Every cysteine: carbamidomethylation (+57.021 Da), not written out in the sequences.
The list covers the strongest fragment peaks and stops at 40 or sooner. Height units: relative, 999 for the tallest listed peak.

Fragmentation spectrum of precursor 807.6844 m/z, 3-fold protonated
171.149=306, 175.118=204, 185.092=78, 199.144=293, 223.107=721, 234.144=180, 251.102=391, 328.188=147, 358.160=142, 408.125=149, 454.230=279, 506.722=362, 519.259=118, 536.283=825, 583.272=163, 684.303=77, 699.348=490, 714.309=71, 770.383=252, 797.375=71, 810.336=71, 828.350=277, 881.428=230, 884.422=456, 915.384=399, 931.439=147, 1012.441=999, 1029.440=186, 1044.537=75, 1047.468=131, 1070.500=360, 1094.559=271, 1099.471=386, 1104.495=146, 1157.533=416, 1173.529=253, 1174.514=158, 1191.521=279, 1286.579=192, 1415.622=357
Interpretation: SYIGSN(+0.98)HSSLGSMSPSNMEGYSK
Certainty: fairly high
Next best: none
Error: +2.2 ppm | Share of listed intensity explained: 50% | Bond coverage: 13 of 22 | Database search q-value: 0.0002 | Protein match: Coxsackievirus and adenovirus receptor homolog (Cxadr, P97792) | Organism: Mus musculus | Measured neutral mass: 2420.031 Da
Labelled peaks:
| m/z | ion |
|---|---|
| 234.144 | y2 |
| 454.230 | y4 |
| 583.272 | y5 |
| 714.309 | y6 |
| 828.350 | y7 |
| 915.384 | y8 |
| 1012.441 | y9 |
| 506.722 | y9^2 |
| 1099.471 | y10 |
| 1029.440 | y20^2 |
| 251.102 | b2 |
| 1047.468 | b10 |
| 1104.495 | b11 |
| 1191.521 | b12 |
| 810.336 | y7-18 |
| 1173.529 | b12-18 |
| 1174.514 | b12-17 |
| 223.107 | a2 |
| 185.092 | internal-SP |

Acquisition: Source organism: Mus musculus. Experimental condition: material: whole brain; genotype: wild type (Grb2 fl/fl control). The proteins were cleaved with trypsin. Mass spectrometer Q Exactive Plus, fragmentation HCD.